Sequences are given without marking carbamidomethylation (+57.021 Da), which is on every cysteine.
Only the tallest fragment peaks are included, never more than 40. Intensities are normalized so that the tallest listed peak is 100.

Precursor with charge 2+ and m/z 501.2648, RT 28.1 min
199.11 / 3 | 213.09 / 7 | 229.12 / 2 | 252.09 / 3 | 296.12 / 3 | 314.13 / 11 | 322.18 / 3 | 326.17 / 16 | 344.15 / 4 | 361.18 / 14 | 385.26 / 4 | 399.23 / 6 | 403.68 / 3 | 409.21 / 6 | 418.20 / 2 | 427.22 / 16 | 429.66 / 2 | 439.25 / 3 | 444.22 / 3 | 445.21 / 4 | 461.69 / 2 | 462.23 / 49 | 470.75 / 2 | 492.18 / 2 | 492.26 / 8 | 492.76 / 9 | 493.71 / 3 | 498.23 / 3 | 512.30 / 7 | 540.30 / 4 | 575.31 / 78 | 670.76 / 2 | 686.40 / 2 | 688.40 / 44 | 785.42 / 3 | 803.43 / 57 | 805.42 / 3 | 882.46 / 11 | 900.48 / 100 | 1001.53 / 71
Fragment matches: 361.18 = y3 | 462.23 = y4 | 575.31 = y5 | 688.40 = y6 | 803.43 = y7 | 900.48 = y8 | 199.11 = b2 | 314.13 = b3 | 427.22 = b4 | 540.30 = b5 | 344.15 = y3-NH3 | 444.22 = y4-H2O | 785.42 = y7-H2O | 882.46 = y8-H2O | 296.12 = b3-H2O | 409.21 = b4-H2O | 399.23 = a4 | 512.30 = a5 | 492.26 = precursor-H2O^2 | 1001.53 = precursor | 213.09 = internal-PD | 229.12 = internal-DL | 326.17 = internal-PDL | 439.25 = internal-PDLL | 492.76 = precursor-H2O^2 13C
Peptide call: TPDLLTGER, 0.99
Elemental formula: C42H72N12O16 | Theoretical neutral mass: 1000.5189 Da | Mass error: -3.9 ppm | From protein: Threonine--tRNA ligase (thrS, B8GZS7) | Species: Caulobacter vibrioides | Measured neutral mass: 1000.515 Da | Order not shown by the fragments: G7-R9

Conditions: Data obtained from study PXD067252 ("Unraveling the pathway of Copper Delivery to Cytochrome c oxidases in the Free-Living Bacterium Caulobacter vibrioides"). Sample origin: Caulobacter vibrioides NA1000. Sample details: strain: NA1000; material: whole cells. The enzyme used for digestion was trypsin. The instrument was timsTOF Pro.